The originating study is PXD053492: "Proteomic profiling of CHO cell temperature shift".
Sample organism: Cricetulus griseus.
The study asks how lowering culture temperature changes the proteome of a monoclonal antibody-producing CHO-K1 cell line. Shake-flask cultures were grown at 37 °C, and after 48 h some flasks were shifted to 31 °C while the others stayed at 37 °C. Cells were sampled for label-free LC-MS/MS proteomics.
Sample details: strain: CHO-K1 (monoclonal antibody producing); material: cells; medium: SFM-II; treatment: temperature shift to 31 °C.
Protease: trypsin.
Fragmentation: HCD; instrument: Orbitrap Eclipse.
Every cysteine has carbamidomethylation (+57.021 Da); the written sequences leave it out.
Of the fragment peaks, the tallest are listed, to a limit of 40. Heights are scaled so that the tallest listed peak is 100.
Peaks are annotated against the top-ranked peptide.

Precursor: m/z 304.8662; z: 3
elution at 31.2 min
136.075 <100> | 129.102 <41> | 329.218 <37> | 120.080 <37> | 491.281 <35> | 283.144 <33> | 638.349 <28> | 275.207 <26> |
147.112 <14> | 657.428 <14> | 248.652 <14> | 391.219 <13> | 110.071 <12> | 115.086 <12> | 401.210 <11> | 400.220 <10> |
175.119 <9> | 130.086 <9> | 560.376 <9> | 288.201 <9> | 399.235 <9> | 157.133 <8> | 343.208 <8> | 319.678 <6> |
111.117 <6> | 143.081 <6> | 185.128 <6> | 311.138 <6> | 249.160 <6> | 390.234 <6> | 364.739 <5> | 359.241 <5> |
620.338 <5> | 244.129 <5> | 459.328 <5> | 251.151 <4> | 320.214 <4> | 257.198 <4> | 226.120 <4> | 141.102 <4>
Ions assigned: 147.112 is y1 +K | 275.207 is y2 +K | 459.328 is y4 +AL | 560.376 is y5 +T | 657.428 is y6 +P | 329.218 is y6++ | 364.739 is y7++ +A | 185.128 is b2 +LA | 129.102 is y1-H2O | 130.086 is y1-NH3 | 257.198 is y2-H2O | 320.214 is y6-H2O++ | 157.133 is a2
Call: LAAPTALKK (very strong, 99%)
Modified residues: none
Molecular formula: C42H77N11O11
Calculated monoisotopic mass: 911.5804 Da
Mass error: -4.0 ppm
Intensity explained: 31%
Bond coverage: 6 of 8
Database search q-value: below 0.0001
Observed mass: 911.577 Da